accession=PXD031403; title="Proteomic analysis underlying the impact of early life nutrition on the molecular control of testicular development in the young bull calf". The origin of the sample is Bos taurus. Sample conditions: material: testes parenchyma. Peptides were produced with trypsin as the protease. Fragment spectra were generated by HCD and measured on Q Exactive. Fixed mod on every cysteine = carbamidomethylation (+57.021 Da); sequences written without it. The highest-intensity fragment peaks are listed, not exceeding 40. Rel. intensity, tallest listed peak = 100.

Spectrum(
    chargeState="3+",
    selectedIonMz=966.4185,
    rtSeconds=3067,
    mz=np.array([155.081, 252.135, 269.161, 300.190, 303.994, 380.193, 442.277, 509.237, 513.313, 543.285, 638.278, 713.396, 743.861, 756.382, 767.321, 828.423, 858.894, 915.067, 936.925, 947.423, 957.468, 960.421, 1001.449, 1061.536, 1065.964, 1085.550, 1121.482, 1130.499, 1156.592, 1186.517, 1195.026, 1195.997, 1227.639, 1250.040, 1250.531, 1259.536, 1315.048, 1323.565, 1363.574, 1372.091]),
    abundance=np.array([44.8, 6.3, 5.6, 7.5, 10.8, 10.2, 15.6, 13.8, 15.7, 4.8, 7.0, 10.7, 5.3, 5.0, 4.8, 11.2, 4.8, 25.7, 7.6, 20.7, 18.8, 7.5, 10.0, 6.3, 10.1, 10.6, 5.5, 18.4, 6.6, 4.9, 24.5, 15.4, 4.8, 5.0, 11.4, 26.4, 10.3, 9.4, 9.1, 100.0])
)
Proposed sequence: GPPQEEEEEEEEEEAAKEDAEAPGLR
Reliability: 0.99
Calculated monoisotopic mass: 2896.2370 Da; Precursor mass error: -1.2 ppm; Share of listed intensity explained: 83%; Bond coverage: 16 of 25; Source protein: Hepatoma-derived growth factor (HDGF, Q9XSK7); Protein positions: 209-234; Species: Bos taurus; Order taken from the database: G1-P2, A20-E21, P23-R26
Assignments:
- y4, 442.277
- y5, 513.313
- y7, 713.396
- y8, 828.423
- y9, 957.468
- y10, 1085.550
- y10²⁺, 543.285
- y11, 1156.592
- y12, 1227.639
- y17²⁺, 936.925
- y18²⁺, 1001.449
- y19²⁺, 1065.964
- y20²⁺, 1130.499
- y21²⁺, 1195.026
- y22²⁺, 1259.536
- y23²⁺, 1323.565
- y24²⁺, 1372.091
- y24³⁺, 915.067
- b2, 155.081
- b3, 252.135
- b4, 380.193
- b5, 509.237
- b6, 638.278
- b7, 767.321
- y20-H2O²⁺, 1121.482
- y22-H2O²⁺, 1250.531
- y23-NH3²⁺, 1315.048
- y24-NH3²⁺, 1363.574
- precursor-H2O³⁺, 960.421